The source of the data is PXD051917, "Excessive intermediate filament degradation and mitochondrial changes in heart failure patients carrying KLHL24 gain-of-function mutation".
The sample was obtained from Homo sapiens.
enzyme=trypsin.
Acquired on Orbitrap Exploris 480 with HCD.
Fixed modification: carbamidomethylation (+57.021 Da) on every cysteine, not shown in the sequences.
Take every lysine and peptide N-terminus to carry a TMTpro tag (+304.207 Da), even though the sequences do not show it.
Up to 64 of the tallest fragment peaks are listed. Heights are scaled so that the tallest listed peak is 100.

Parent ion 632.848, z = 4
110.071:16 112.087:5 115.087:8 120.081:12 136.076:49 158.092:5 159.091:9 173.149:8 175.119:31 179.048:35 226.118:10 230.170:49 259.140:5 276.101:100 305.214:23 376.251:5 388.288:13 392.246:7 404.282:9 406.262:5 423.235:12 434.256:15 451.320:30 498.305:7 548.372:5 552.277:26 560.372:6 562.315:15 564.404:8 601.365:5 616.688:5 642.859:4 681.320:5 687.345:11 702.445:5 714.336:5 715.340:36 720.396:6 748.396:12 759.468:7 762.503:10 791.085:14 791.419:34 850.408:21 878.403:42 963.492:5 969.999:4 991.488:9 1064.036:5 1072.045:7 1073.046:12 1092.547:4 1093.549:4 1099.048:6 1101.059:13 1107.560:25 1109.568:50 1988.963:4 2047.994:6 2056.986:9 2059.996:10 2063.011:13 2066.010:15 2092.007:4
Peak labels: 175.12 (y1) | 423.24 (y3) | 552.28 (y4) | 681.32 (y5) | 434.26 (b1) | 498.31 (b3^2+) | 642.86 (b6^2+) | 616.69 (b8^3+) | 158.09 (y1-17) | 259.14 (y2-17) | 406.26 (a1) | 112.09 (immonium R-17) | 120.08 (immonium F) | 305.21 (cleaved tag)
Sequence: EKEMASMKEEFTR, probability 90%
Modified residues: only the fixed ones | Elemental formula: C91[13C]21H185N21[15N]6O33S2 | Explained intensity: 17% | Cleavages seen: 7 of 12 | Protein match: Myosin-7 (MYH7, P12883) | Residues whose order the peaks leave open: K2-E3, M4-S6, M7-K8, F11-T12